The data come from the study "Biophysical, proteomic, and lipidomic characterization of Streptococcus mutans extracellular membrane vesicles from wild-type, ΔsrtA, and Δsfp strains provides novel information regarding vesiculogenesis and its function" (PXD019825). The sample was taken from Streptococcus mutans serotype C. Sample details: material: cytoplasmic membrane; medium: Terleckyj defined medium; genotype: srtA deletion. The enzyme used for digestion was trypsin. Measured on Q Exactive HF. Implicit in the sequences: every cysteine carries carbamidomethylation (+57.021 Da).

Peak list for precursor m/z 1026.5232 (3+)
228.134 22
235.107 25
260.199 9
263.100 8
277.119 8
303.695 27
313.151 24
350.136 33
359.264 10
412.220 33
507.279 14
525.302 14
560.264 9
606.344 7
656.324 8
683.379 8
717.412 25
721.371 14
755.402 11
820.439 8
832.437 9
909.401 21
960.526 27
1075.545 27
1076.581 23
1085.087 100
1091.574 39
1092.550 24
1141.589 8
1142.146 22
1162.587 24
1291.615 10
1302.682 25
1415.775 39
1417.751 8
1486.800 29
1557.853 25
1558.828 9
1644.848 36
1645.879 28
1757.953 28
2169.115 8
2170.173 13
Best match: SFDSGSTNLPSQVLSAALNLDKDGVSDVIK (0.99)
Error: -2.8 ppm
Annotated peaks: internal-NL (228.134); b2 (235.107); y2 (260.199); internal-FD (263.100); internal-PSQ (313.151); b3 (350.136); y3 (359.264); internal-NLPS (412.220); internal-PSQVL (525.302); y7 (717.412); y8 (832.437); b9 (909.401); y9 (960.526); y10 (1075.545); y21-NH3^2 (1076.581); y21^2 (1085.087); y12 (1302.682); y13 (1415.775); y14 (1486.800); y15 (1557.853); y16 (1644.848); y17 (1757.953)